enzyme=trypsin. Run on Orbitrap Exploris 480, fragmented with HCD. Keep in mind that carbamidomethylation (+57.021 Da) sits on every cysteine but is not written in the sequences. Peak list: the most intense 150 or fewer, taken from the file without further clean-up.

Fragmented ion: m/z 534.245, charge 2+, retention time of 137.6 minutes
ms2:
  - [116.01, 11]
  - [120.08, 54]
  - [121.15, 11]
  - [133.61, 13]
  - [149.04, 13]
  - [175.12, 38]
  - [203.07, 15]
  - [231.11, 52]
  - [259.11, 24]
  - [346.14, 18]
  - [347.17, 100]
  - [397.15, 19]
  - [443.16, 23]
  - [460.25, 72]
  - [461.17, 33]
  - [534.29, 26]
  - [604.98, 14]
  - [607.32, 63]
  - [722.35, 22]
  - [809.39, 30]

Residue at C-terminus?
Arginine [R].

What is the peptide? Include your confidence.
(-17.03)-QFSDFLGDR
Assignment confidence: almost certain, 99%

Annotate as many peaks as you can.
imm F 120.08; y(1) 175.12; internal-SD 203.07; a(2) 231.11; b(2) 259.11; b(3) 346.14; y(3) 347.17; b(4)-H2O 443.16; y(4) 460.25; b(4) 461.17; y(5) 607.32; y(6) 722.35; y(7) 809.39